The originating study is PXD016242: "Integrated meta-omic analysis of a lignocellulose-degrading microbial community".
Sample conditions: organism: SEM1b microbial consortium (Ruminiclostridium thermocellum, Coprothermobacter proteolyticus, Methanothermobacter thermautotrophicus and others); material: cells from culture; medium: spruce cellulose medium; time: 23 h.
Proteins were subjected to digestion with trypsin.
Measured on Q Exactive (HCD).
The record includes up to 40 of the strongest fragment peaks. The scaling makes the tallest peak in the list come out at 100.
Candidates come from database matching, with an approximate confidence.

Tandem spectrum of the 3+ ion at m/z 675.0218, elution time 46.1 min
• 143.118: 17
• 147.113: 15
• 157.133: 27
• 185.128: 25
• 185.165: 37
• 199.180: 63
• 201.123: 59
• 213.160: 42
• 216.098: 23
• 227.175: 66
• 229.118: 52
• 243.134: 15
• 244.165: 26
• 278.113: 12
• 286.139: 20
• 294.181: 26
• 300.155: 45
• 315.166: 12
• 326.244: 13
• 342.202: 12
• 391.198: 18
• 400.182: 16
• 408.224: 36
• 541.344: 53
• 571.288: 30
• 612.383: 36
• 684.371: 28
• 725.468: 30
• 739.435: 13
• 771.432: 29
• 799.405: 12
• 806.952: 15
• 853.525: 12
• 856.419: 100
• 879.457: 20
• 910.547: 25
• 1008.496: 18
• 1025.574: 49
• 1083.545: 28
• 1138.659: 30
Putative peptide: ILVNTPSSQGGIGDLYNFK [99%]
Modified residues: none; Elemental formula: C91H143N23O29; Calculated monoisotopic mass: 2022.0422 Da; Precursor error: +0.7 ppm; Intensity explained: 59%; Protein's organism: Acetivibrio thermocellus; Neutral mass: 2022.044 Da; Order not fixed by the main ion series: N4-Q9, G10-I12
What each peak is: 856.419 y7, 227.175 b2, 199.180 a2, 201.123 internal-DL-CO, 229.118 internal-DL, 213.160 internal-LV, 185.165 internal-LV-CO, 408.224 y3, 571.288 y4, 1083.545 y10, 684.371 y5, 294.181 y2, 216.098 internal-NT, 286.139 internal-TPS, 391.198 y3-NH3, 400.182 internal-NTPS, 147.113 y1, 326.244 b3, 799.405 y6, 315.166 internal-VNT, 278.113 internal-YN